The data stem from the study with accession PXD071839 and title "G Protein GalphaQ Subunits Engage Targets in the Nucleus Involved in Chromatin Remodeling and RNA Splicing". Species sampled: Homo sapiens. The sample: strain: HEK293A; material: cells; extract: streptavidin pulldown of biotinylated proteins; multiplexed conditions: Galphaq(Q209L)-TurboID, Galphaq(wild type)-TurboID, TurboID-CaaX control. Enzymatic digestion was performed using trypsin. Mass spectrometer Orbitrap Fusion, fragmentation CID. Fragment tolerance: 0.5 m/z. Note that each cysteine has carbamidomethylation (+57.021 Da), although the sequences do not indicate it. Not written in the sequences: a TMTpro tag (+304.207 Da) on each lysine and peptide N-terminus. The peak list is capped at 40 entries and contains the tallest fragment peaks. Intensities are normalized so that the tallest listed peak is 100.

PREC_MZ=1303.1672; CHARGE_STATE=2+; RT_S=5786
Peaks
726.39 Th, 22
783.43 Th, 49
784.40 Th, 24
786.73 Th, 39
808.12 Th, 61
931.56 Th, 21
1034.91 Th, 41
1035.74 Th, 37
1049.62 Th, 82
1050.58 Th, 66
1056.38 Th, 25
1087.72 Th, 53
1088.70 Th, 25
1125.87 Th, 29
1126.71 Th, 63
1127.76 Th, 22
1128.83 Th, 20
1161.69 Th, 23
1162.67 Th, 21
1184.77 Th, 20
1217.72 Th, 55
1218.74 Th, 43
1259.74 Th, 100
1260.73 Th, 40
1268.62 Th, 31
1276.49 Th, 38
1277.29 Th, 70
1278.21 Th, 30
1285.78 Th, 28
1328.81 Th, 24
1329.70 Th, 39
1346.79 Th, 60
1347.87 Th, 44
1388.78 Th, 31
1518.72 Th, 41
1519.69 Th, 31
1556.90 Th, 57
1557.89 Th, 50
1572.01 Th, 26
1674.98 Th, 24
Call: LGGEAGAAGVGDEPAPPEGTAPGPAR
Assignment confidence: 60%
Not ruled out: none of these, 40%
Observed mass: 2604.320 Da
Fragment assignments:
  726.39 y8
  931.56 b8
  1049.62 y11
  1050.58 y11 iso1
  1087.72 b10
  1088.70 b10 iso1
  1126.71 b11-H2O
  1127.76 b11-H2O iso1
  1217.72 y13
  1218.74 y13 iso1
  1259.74 b12
  1260.73 b12 iso1
  1328.81 y14-H2O
  1346.79 y14
  1347.87 y14 iso1
  1388.78 b13
  1518.72 y16
  1519.69 y16 iso1
  1556.90 b15
  1557.89 b15 iso1
  1674.98 y18